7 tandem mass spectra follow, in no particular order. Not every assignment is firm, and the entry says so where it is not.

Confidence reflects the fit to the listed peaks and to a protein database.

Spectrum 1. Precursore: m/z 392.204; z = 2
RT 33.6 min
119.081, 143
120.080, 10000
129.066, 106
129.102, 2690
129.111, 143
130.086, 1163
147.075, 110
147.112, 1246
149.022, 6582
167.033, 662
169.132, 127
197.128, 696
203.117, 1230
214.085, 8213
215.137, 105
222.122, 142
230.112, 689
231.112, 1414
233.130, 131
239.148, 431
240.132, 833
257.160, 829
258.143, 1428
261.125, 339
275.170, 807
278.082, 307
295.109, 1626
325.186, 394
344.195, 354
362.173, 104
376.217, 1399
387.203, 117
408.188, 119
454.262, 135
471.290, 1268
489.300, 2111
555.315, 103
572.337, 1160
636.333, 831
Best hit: FM[Oxidation]LTQK 0.99
PTMs: oxidation on M2
Residues whose order the peaks leave open: none
Labelled peaks: y1 at 147.112, y2 at 275.170, y3 at 376.217, y4 at 489.300, y5 at 636.333, b2 at 295.109, y1-18 at 129.102, y1-17 at 130.086, y2-18 at 257.160, y2-17 at 258.143, y4-18 at 471.290, y5-64 at 572.337, b2-64 at 231.112, b3-64 at 344.195, internal LT-18 at 197.128, internal LT at 215.137, internal TQ at 230.112, internal M[Oxidation]L-28 at 233.130, internal M[Oxidation]L at 261.125, internal M[Oxidation]LT at 362.173, imm. F at 120.080

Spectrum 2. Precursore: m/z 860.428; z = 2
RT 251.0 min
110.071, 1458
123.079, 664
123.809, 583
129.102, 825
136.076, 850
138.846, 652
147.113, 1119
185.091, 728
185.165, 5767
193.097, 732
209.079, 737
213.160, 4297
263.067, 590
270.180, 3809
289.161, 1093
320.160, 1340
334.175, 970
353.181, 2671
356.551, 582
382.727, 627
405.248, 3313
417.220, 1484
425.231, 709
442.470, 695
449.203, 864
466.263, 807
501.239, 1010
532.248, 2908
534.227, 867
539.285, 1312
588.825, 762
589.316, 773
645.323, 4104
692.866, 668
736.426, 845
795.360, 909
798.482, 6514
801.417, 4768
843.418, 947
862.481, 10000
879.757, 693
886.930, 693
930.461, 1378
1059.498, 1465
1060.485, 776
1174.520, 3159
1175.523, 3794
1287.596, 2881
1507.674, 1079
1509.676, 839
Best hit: IVGYLN[Deamidated]EEGVLDQNR 0.99
PTMs: deamidation on N6
Residues whose order the peaks leave open: I1-V2, G9-V10, N14-R15
Labelled peaks: y2 at 289.161, y3 at 417.220, y4 at 532.248, y5 at 645.323, y7 at 801.417, y8 at 930.461, y9 at 1059.498, y10 at 1174.520, y11 at 1287.596, y13 at 1507.674, b2 at 213.160, b3 at 270.180, y14-17^2 at 795.360, a2 at 185.165, internal VGY at 320.160, internal GYL at 334.175, internal GYLN[Deamidated] at 449.203, imm. Y at 136.076, y10 isotope at 1175.523

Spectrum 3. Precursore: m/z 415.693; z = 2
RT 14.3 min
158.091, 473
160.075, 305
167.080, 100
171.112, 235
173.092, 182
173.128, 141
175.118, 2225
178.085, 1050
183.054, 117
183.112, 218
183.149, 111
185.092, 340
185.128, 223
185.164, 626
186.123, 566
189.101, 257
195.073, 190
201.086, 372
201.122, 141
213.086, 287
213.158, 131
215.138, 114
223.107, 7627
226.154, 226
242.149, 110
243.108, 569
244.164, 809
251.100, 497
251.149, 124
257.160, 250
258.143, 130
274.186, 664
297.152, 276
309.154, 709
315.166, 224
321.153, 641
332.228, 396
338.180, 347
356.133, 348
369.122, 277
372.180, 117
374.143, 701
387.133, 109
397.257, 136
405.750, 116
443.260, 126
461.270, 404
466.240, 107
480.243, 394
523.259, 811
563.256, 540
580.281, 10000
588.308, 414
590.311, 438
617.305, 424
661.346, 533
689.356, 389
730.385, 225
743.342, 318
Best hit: SYGGQYR 0.99
PTMs: none
Residues whose order the peaks leave open: none
Labelled peaks: y1 at 175.118, y2 at 338.180, y3 at 466.240, y4 at 523.259, y5 at 580.281, y6 at 743.342, b2 at 251.100, y1-17 at 158.091, y2-17 at 321.153, y5-17 at 563.256, a2 at 223.107, internal GGQ at 243.108

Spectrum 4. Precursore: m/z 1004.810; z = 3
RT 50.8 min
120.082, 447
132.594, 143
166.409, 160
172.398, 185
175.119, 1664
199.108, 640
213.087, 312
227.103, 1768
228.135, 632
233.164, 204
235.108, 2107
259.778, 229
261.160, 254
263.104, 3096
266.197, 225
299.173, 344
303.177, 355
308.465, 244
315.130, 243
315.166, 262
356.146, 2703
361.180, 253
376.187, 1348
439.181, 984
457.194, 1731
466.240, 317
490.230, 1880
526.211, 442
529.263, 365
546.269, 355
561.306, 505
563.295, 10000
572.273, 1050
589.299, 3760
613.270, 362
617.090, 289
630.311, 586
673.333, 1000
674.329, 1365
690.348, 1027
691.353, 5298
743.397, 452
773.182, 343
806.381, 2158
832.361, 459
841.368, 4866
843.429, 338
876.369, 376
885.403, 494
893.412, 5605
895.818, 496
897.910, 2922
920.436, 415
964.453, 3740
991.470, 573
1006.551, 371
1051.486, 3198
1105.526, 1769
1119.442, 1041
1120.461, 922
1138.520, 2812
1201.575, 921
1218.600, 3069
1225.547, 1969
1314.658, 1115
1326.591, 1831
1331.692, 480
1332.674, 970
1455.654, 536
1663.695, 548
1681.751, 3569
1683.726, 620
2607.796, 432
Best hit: DFLNVTTEANILPEETSSSASDQPYQR 0.99
PTMs: none
Residues whose order the peaks leave open: D1-F2, T7-E8, P13-E14
Labelled peaks: y1 at 175.119, y2 at 303.177, y3 at 466.240, y4 at 563.295, y5 at 691.353, y6 at 806.381, y7 at 893.412, y8 at 964.453, y9 at 1051.486, y10 at 1138.520, y11 at 1225.547, y11^2 at 613.270, y12 at 1326.591, y13 at 1455.654, y15 at 1681.751, y15^2 at 841.368, y16^2 at 897.910, b2 at 263.104, b3 at 376.187, b4 at 490.230, b5 at 589.299, b6 at 690.348, b8 at 920.436, b9 at 991.470, b10 at 1105.526, b11 at 1218.600, b12 at 1331.692, y4-17 at 546.269, y5-17 at 674.329, y15-18^2 at 832.361, b5-17 at 572.273, b11-17 at 1201.575, b12-17 at 1314.658, a2 at 235.108, a5 at 561.306, internal PE-28 at 199.108, internal PE at 227.103, internal LN at 228.135, internal FL-28 at 233.164, internal FL at 261.160, internal ANI at 299.173, internal EAN at 315.130, internal NVT at 315.166, internal PEE at 356.146, internal PEET at 457.194, imm. F at 120.082

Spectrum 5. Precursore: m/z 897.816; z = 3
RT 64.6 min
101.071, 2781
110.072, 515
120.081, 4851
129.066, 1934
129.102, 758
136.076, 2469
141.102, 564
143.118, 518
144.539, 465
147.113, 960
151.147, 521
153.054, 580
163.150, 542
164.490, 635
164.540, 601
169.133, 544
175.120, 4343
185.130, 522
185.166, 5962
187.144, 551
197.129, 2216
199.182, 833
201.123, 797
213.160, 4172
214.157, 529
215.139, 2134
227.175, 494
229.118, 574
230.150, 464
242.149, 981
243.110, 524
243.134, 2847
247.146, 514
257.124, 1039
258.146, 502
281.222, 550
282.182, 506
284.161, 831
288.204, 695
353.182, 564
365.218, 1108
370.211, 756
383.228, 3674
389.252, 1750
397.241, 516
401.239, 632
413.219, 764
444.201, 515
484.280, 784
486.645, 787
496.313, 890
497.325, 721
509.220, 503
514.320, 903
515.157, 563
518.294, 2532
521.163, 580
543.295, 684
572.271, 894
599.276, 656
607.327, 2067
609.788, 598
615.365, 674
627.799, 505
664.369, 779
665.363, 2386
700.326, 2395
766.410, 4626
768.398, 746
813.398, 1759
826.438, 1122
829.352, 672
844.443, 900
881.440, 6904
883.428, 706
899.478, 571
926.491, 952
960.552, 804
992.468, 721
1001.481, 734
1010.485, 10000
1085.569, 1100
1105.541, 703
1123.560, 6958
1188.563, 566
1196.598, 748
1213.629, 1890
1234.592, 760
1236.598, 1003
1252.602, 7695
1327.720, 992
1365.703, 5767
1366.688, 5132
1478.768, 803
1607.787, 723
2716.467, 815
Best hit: VISTITNN[Deamidated]IQQIIEIEDTFETLR 0.55 / VISTITN[Deamidated]NIQQIIEIEDTFETLR 0.40
Labelled peaks, assuming the first: y1 at 175.120, y2 at 288.204, y3 at 389.252, y4 at 518.294, y5 at 665.363, y6 at 766.410, y7 at 881.440, y8 at 1010.485, y9 at 1123.560, y10 at 1252.602, y11 at 1365.703, y12 at 1478.768, y20^2 at 1196.598, b2 at 213.160, b4 at 401.239, b5 at 514.320, b6 at 615.365, b8 at 844.443, b10 at 1085.569, b11 at 1213.629, y8-18 at 992.468, y9-18 at 1105.541, y10-18 at 1234.592, b3-18 at 282.182, b4-18 at 383.228, b5-18 at 496.313, b8-18 at 826.438, a2 at 185.166, internal TI-28 at 187.144, internal TI-18 at 197.129, internal II-28 at 199.182, internal IS at 201.123, internal IQ-28 at 214.157, internal TI at 215.139, internal II at 227.175, internal N[Deamidated]I at 229.118, internal IQ at 242.149, internal IE at 243.134, internal QQ at 257.124, internal IQQ at 370.211, internal QIIE at 484.280, imm. Q at 101.071, imm. F at 120.081

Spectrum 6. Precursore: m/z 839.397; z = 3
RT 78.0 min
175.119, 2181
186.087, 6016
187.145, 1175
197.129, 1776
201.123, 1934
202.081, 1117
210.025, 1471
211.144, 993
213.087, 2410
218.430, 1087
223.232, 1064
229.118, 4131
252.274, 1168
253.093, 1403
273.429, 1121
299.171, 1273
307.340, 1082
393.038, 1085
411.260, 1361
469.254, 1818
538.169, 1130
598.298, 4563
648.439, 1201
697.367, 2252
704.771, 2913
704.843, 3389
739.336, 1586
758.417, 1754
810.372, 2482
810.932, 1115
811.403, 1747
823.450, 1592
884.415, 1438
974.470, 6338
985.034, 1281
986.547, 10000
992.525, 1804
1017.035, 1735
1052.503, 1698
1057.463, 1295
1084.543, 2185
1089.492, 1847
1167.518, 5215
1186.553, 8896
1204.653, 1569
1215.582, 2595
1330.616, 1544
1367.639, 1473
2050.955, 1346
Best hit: ANIVAYHDSIMNPDYNVEFFR as its M+1 isotope 0.90
PTMs: none
Residues whose order the peaks leave open: A1-N2, V4-D8, S9-I10
Labelled peaks: y1 at 175.119, y3 at 469.254, y4 at 598.298, y5 at 697.367, y6 at 811.403, y7 at 974.470, y8 at 1089.492, y9 at 1186.553, b2 at 186.087, b3 at 299.171, b8 at 884.415, b10 at 1084.543, b11 at 1215.582, b13-18^2 at 704.843, internal SI at 201.123, internal PD at 213.087, internal VE at 229.118, internal HD at 253.093

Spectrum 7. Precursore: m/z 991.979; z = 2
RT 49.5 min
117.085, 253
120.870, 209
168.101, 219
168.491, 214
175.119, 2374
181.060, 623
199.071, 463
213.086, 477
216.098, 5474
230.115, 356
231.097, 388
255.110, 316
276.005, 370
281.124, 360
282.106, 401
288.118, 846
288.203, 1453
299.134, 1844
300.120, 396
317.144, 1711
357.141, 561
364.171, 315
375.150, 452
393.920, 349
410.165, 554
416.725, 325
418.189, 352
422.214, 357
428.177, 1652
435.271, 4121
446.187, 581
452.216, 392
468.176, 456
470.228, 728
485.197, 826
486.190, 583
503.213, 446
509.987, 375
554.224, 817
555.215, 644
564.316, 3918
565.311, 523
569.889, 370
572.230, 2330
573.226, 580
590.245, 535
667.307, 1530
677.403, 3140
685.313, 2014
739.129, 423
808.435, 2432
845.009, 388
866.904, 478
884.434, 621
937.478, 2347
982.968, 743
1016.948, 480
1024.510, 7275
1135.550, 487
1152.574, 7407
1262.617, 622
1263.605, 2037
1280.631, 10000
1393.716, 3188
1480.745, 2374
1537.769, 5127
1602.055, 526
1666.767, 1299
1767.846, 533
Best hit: SQTEGSIQQSEMLEFLR 0.99
PTMs: none
Residues whose order the peaks leave open: S1-Q2
Labelled peaks: y1 at 175.119, y2 at 288.203, y3 at 435.271, y4 at 564.316, y5 at 677.403, y6 at 808.435, y7 at 937.478, y8 at 1024.510, y9 at 1152.574, y10 at 1280.631, y11 at 1393.716, y12 at 1480.745, y13 at 1537.769, y15 at 1767.846, y15^2 at 884.434, b2 at 216.098, b3 at 317.144, b4 at 446.187, b5 at 503.213, b6 at 590.245, y9-17 at 1135.550, y10-18 at 1262.617, y10-17 at 1263.605, b2-17 at 199.071, b3-18 at 299.134, b3-17 at 300.120, b4-18 at 428.177, b5-18 at 485.197, b5-17 at 486.190, b6-18 at 572.230, b7-18 at 685.313, precursor-18^2 at 982.968, internal TE-18 at 213.086, internal QT at 230.115, internal TE at 231.097, internal TEG at 288.118, internal TEGS at 375.150

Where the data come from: Sample origin: Homo sapiens. Digestion was done with trypsin. Fragmentation method: HCD.